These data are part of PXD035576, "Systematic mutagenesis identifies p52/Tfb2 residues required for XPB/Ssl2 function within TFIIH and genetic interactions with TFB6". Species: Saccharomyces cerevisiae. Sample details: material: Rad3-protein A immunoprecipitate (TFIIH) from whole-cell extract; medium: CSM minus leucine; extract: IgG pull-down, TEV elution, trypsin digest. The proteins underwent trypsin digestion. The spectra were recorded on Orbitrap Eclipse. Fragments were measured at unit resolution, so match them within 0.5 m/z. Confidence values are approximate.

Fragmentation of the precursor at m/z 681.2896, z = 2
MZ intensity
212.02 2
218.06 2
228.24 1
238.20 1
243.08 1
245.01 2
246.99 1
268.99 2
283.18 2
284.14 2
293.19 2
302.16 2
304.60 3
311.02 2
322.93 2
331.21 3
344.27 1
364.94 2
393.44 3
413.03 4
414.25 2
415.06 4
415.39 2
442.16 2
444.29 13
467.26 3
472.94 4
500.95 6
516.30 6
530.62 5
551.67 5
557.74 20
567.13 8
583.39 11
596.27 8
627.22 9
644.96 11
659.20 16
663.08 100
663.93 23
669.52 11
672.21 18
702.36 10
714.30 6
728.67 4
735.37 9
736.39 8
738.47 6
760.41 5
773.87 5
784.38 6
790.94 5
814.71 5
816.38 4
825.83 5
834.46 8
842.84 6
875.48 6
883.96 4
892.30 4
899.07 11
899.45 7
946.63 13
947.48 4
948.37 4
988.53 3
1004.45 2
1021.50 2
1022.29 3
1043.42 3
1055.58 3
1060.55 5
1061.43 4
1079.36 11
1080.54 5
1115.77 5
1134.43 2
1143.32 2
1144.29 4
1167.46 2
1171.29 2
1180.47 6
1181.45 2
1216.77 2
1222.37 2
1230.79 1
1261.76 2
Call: DWPEVSSFMTY, 0.90
Molecular formula: C63H84N12O20S
Theoretical neutral mass: 1360.5646 Da
Precursor error: +0.1 ppm
Matched intensity: 17%
Backbone bonds with an ion: 7 of 10
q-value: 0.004
Neutral mass: 1360.565 Da
Termini: one end was not made by the enzyme
Peak assignments:
* 283.18 = y_2
* 735.37 = y_6
* 834.46 = y_7
* 1060.55 = y_9
* 302.16 = b_2
* 627.22 = b_5
* 714.30 = b_6
* 948.37 = b_8
* 1079.36 = b_9
* 1180.47 = b_10
* 816.38 = y_7-H2O
* 672.21 = prec-H2O^2
* 1080.54 = b_9 M+1
* 1181.45 = b_10 M+1